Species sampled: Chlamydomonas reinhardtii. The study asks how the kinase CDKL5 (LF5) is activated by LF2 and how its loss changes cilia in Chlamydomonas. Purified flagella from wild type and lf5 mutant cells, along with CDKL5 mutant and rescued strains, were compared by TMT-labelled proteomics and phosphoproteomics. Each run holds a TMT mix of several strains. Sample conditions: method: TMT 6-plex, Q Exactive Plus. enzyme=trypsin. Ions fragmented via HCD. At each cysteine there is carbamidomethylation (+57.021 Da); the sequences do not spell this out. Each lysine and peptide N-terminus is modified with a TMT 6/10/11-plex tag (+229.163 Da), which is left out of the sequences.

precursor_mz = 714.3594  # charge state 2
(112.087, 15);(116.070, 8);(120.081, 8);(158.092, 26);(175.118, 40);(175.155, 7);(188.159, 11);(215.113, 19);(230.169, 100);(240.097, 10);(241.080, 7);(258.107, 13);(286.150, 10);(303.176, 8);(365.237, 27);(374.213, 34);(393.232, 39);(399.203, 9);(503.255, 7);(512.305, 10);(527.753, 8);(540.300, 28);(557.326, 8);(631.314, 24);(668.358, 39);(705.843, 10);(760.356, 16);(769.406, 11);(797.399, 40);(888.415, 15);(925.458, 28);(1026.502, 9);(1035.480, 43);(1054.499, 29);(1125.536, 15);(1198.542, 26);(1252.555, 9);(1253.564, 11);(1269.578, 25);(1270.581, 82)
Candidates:
  YFQEQEAAGR: 99%
Molecular formula: C60[13C]4H95N16[15N]O20 | Backbone bonds with an ion: 8 of 9 | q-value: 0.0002 | Protein: Uncharacterized protein (CHLRE_12g498200v5, A8JGK2) | Position in protein: 32-41 | Species: Chlamydomonas reinhardtii | Measured neutral mass: 1426.704 Da
Peak identities:
(112.087, 15) (Imm-R-NH3);(116.070, 8) (?);(120.081, 8) (Imm-F);(158.092, 26) (y1-NH3);(175.118, 40) (y1);(175.155, 7) (?);(188.159, 11) (?);(215.113, 19) (y2-NH3);(230.169, 100) (cleaved tag);(240.097, 10) (internal-QE-H2O);(241.080, 7) (?);(258.107, 13) (internal-QE);(286.150, 10) (y3-NH3);(303.176, 8) (y3);(365.237, 27) (a1);(374.213, 34) (y4);(393.232, 39) (b1);(399.203, 9) (?);(503.255, 7) (y5);(512.305, 10) (a2);(527.753, 8) (?);(540.300, 28) (b2);(557.326, 8) (?);(631.314, 24) (y6);(668.358, 39) (b3);(705.843, 10) (parent-NH3^2+);(760.356, 16) (y7);(769.406, 11) (a4);(797.399, 40) (b4);(888.415, 15) (y8);(925.458, 28) (b5);(1026.502, 9) (a6);(1035.480, 43) (y9);(1054.499, 29) (b6);(1125.536, 15) (b7);(1198.542, 26) (?);(1252.555, 9) (?);(1253.564, 11) (?);(1269.578, 25) (?);(1270.581, 82) (?)